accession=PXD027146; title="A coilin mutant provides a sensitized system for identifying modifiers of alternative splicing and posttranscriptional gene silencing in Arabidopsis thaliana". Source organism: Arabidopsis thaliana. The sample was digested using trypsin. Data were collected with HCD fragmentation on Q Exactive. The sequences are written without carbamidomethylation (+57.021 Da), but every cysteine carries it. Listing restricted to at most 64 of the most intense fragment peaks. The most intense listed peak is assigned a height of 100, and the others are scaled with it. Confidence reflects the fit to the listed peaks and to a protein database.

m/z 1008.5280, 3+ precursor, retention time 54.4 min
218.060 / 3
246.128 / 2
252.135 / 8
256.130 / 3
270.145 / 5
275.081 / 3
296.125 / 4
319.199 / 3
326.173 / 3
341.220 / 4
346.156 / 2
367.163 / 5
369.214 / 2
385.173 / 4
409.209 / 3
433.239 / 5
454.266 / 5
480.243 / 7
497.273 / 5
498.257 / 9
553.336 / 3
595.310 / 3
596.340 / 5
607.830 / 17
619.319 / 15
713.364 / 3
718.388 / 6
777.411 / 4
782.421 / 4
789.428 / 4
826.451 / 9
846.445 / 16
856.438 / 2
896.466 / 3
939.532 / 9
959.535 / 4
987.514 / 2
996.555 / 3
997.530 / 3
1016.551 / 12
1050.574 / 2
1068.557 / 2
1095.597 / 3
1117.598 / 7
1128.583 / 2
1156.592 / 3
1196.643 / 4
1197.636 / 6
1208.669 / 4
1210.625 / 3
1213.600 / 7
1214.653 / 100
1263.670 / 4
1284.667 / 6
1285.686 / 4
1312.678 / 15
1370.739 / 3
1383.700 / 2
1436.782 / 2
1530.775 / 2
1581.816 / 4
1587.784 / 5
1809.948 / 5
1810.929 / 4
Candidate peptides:
#1 IDPTAPLDKVCLLGCGVPTGLGAVWNTAK | 0.99
PTMs: only the fixed ones; Error: +0.1 ppm; Explained intensity: 73%; Measured neutral mass: 3022.562 Da; Stretches of unproven order: I1-P3, T4-A5, L7-V10, G16-V17, T27-K29
Identified fragments:
319.20: y3
433.24: y4
619.32: y5
718.39: y6
789.43: y7
846.45: y8
959.54: y9
1016.55: y10
1117.60: y11
1214.65: y12
607.83: y12²⁺
1370.74: y14
1530.78: y15
1587.78: y16
987.51: y19²⁺
1263.67: y24²⁺
326.17: b3
498.26: b5
595.31: b6
1050.57: b10
1210.63: b11
1436.78: b13
1809.95: b17
1196.64: y12-H2O
1197.64: y12-NH3
409.21: b4-H2O
480.24: b5-H2O
896.47: b17-H2O²⁺
218.06: internal-GC
252.14: internal-PTA-H2O
256.13: internal-PTG
270.15: internal-PTA
275.08: internal-GCG
341.22: internal-LGAV
369.21: internal-PTGL
385.17: internal-DPTA
454.27: internal-PLDK
497.27: internal-PTGLGA
553.34: internal-PLDKV
713.36: internal-PLDKVC